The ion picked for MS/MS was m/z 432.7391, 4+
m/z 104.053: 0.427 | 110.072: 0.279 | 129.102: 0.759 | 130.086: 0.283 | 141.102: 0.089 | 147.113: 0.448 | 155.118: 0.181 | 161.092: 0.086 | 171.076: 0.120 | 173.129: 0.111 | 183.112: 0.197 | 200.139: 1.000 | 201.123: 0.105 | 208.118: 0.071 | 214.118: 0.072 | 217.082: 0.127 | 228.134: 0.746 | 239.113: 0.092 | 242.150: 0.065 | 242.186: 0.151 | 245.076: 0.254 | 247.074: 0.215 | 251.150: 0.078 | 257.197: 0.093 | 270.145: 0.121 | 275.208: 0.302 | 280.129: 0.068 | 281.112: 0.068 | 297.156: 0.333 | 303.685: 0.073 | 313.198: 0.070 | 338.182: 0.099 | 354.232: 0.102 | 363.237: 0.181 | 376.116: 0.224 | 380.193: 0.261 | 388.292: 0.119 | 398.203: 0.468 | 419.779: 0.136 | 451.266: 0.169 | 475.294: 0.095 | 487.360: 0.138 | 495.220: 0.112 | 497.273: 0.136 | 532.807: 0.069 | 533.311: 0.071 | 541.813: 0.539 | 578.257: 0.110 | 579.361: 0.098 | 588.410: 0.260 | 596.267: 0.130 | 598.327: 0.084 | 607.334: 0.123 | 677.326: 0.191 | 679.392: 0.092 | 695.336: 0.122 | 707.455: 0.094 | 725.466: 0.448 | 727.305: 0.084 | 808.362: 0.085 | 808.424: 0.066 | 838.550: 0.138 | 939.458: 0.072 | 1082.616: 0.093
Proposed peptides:
1. NLSTVMDEIHTVLKK	0.99
Modifications: none; Calculated monoisotopic mass: 1726.9288 Da; Share of listed intensity explained: 83%; Backbone bonds with an ion: 10 of 14; From protein: Cell division cycle and apoptosis regulator protein 1 (CCAR1, Q8IX12); Location: 1117-1131; Protein's organism: Homo sapiens; Observed mass: 1726.927 Da
Annotation:
* 104.05 = imm M
* 110.07 = imm H
* 129.10 = y1-H2O
* 130.09 = y1-NH3
* 147.11 = y1
* 173.13 = int. LS-CO
* 183.11 = int. LS-H2O
* 200.14 = a2
* 201.12 = int. LS
* 217.08 = int. DE-CO
* 228.13 = b2
* 239.11 = int. HT
* 242.19 = int. LK
* 245.08 = int. DE
* 247.07 = int. MD
* 251.15 = int. IH
* 257.20 = y2-H2O
* 275.21 = y2
* 297.16 = b3-H2O
* 338.18 = int. HTV
* 354.23 = y6-H2O++
* 363.24 = y6++
* 376.12 = int. MDE
* 380.19 = int. EIH
* 388.29 = y3
* 398.20 = b4-H2O
* 419.78 = y7++
* 451.27 = int. IHTV
* 475.29 = y8-H2O++
* 487.36 = y4
* 495.22 = int. DEIH
* 497.27 = b5-H2O
* 532.81 = y9-H2O++
* 533.31 = y9-H2O++ M+1
* 541.81 = y9++
* 588.41 = y5
* 598.33 = y10-H2O++
* 607.33 = y10++
* 707.46 = y6-H2O
* 725.47 = y6
* 838.55 = y7
* 1082.62 = y9

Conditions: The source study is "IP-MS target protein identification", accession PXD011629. The sample: material: SDS-PAGE gel band of immunoprecipitate; treatment: immunoprecipitation with monoclonal antibody; extract: antibody pull-down, in-gel digest. The digestion used trypsin. Method used for fragmentation: HCD.